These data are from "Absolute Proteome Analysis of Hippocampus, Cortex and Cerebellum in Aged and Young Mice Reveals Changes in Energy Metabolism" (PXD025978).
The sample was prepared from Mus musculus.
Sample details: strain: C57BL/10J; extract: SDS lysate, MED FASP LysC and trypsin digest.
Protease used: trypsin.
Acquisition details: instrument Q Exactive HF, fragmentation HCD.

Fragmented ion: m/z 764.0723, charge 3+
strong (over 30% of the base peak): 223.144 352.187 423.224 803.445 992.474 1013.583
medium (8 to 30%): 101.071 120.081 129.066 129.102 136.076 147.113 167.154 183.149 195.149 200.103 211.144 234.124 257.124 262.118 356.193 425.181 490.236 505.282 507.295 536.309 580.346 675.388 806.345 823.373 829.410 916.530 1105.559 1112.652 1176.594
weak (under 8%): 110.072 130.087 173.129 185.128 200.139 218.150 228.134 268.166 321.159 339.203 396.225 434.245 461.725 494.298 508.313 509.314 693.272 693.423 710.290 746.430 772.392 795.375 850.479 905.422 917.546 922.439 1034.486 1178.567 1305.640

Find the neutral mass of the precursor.
It comes to 2289.195 Da, via (m/z − 1.00728) × 3.

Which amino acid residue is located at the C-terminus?
Lysine [K].

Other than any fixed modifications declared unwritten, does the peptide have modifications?
No reportable modification.

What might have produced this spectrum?
NFYGGNGIVGAQVPLGAGIALACK, probability 0.98

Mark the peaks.
1013.583 y11, 803.445 y9, 234.124 a2, 183.149 PL-CO internal, 507.295 y11²⁺, 120.081 F immonium, 101.071 Q immonium, 136.076 Y immonium, 147.113 y1, 262.118 b2, 129.066 GA internal, 257.124 GAQ internal, 129.102 y1-H2O, 916.530 y10, 211.144 PL internal, 675.388 y7, 823.373 b8, 505.282 y5, 806.345 b8-NH3, 356.193 VGAQ internal, 425.181 b3, 1112.652 y12, 200.103 AQ internal, 905.422 b9-NH3, 268.166 PLG internal, 130.087 y1-NH3, 710.290 b7, 321.159 y3, 746.430 y8, 396.225 AQVP internal, 434.245 y4, 1178.567 b12, 922.439 b9, 795.375 a8, 200.139 QV-CO internal, 185.128 IA internal, 339.203 PLGA internal, 228.134 QV internal